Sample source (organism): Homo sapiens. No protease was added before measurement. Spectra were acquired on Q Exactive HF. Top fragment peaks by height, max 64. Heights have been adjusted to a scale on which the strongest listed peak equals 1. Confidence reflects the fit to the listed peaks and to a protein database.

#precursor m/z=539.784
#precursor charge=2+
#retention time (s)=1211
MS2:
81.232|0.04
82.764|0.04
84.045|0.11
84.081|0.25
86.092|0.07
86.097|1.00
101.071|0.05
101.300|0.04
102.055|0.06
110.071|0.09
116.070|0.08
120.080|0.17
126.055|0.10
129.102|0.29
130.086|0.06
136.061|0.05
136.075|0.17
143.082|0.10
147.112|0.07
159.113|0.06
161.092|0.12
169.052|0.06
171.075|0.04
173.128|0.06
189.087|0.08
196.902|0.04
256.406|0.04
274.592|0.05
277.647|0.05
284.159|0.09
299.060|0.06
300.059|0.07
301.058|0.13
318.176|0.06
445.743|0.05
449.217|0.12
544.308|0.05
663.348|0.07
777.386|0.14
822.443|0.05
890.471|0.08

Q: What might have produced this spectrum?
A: STINTIMGNK - confident, 99%

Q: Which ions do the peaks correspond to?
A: y1 = 147.11 | y3 = 318.18 | y4 = 449.22 | y6 = 663.35 | y7 = 777.39 | y8 = 890.47 | y8^2 = 445.74 | b2 = 189.09 | y1-H2O = 129.10 | y1-NH3 = 130.09 | b2-H2O = 171.08 | b3-H2O = 284.16 | a2 = 161.09 | immonium K-NH3 = 84.08 | immonium L/I = 86.10

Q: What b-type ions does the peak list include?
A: b2.